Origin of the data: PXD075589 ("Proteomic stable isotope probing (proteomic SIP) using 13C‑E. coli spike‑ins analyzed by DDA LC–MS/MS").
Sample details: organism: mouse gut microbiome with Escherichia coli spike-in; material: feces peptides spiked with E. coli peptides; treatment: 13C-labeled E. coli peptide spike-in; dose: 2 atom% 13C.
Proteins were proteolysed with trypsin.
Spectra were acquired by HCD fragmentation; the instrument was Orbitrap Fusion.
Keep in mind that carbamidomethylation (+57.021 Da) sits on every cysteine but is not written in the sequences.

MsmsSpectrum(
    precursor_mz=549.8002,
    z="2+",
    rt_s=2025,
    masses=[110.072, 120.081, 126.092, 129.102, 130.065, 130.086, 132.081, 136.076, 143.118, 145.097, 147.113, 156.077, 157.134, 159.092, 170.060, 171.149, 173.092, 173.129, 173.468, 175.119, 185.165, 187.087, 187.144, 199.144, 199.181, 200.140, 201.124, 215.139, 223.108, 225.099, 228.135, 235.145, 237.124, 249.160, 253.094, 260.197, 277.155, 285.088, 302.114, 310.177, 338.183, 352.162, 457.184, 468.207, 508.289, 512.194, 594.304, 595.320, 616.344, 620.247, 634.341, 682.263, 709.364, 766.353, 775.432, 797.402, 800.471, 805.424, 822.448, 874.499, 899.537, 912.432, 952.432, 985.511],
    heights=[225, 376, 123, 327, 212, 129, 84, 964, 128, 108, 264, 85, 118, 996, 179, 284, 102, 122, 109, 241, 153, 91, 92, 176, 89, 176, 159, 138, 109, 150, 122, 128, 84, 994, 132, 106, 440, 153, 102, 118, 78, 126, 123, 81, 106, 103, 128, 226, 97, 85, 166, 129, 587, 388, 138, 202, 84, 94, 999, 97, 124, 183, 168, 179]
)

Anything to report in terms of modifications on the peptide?
Nope.

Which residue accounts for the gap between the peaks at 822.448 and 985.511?
The match is tyrosine (Y): gap 163.063, residue mass 163.063.

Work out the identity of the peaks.
175.119 y1 +R; 338.183 y2 +Y; 508.289 y4 +AV; 595.320 y5 +S; 709.364 y6 +N; 822.448 y7 +L; 985.511 y8 +Y; 277.155 b2 +LY; 805.424 y7-NH3; 249.160 a2; 136.076 imm. Y

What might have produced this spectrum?
LYLNSAVYR
Probability: 0.99

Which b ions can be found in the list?
b2.

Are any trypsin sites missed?
None present.